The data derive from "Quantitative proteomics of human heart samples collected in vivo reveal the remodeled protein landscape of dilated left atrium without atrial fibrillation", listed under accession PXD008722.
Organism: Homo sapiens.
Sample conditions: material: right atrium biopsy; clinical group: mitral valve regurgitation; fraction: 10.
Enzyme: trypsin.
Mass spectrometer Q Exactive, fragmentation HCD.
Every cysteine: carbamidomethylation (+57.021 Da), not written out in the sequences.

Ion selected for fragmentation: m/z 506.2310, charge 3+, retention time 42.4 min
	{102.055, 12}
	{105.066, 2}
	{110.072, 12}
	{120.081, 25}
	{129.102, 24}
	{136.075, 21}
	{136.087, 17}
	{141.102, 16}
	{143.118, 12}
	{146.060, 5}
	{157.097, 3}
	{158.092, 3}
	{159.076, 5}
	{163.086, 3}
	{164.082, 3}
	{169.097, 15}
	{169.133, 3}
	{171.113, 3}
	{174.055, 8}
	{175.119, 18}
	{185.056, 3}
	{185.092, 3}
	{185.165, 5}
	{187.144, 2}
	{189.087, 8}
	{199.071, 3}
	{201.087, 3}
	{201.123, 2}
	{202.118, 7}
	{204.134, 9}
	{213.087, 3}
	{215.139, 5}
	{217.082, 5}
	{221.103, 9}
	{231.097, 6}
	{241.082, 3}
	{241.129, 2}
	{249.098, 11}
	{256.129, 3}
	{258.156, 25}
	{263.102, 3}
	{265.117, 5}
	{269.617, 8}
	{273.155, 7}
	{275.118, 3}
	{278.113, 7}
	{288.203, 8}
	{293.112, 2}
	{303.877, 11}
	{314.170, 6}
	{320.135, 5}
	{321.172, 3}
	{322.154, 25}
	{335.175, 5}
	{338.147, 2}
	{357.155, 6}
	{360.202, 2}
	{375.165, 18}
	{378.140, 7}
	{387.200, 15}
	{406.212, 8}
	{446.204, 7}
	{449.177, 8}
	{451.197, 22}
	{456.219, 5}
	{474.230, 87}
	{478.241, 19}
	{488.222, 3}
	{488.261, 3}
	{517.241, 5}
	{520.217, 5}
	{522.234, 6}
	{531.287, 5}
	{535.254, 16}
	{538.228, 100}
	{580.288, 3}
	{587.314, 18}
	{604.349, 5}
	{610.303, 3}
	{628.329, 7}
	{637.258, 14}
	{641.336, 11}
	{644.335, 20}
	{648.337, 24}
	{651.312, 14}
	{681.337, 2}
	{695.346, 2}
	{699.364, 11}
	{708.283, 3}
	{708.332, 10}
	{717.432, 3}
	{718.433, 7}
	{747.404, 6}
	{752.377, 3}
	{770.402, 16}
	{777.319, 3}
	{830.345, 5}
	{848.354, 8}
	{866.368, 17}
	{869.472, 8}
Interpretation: APSW[Trp->Kynurenin]FDTGLSEM[Oxidation]R
Estimated probability: 90%
Modified residues: oxidation to kynurenine on W4 and oxidation on M12; Calculated mass: 1515.6664 Da; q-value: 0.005; Protein: Alpha-crystallin B chain (CRYAB, P02511); Residues: 57-69; Species: Homo sapiens; Observed mass: 1515.671 Da
Annotation:
  175.119 y_1
  322.154 y_2
  451.197 y_3
  538.228 y_4
  269.617 y_4++
  651.312 y_5
  708.332 y_6
  169.097 b_2
  256.129 b_3
  446.204 b_4
  866.368 b_8
  158.092 y_1-NH3
  258.156 y_2-CH4SO
  387.200 y_3-CH4SO
  474.230 y_4-CH4SO
  520.217 y_4-H2O
  587.314 y_5-CH4SO
  644.335 y_6-CH4SO
  848.354 b_8-H2O
  141.102 a_2
  357.155 internal PSW[Trp->Kynurenin]-H2O
  375.165 internal PSW[Trp->Kynurenin]
  522.234 internal PSW[Trp->Kynurenin]F
  637.258 internal PSW[Trp->Kynurenin]FD
  102.055 imm. E
  120.081 imm. F